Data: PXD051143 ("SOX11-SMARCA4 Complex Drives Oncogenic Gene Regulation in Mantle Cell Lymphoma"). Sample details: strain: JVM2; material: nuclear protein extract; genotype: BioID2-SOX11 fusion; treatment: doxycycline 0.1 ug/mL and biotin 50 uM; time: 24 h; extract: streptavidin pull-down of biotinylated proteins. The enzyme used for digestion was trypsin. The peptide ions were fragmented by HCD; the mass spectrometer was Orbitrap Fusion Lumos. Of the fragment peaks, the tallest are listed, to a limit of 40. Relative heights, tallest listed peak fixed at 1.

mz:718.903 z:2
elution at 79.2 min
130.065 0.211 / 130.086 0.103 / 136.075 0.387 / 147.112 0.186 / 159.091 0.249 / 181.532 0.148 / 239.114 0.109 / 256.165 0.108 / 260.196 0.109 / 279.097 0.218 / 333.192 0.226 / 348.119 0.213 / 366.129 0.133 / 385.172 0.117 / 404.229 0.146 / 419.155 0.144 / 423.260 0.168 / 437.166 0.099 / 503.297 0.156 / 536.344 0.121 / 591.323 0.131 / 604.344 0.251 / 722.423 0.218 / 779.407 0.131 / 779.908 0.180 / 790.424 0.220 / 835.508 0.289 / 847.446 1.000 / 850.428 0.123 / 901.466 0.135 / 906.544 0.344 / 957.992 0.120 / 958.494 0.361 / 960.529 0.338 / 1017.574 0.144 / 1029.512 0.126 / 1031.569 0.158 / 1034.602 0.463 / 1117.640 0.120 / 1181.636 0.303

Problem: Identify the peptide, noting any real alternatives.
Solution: AAIM(+15.99)QALWLYIK
Confidence: very high

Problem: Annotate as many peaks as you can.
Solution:
130.086,y1-NH3
136.075,Imm-Y
147.112,y1
159.091,Imm-W
256.165,b3
260.196,y2
423.260,y3
536.344,y4
591.323,y9++
722.423,y5
835.508,y6
901.466,b8
906.544,y7
1017.574,y8-NH3
1034.602,y8
1117.640,y9-CH4SO
1181.636,y9
Likely interfering peptide: YDSAPATDGSGTALGWTVAWK (3+), giving b2 279.097, y2 333.192, b3 366.129, y3 404.229, b4 437.166, y4 503.297, y5 604.344, y6 790.424, y7 847.446, y8 960.529, y9 1031.569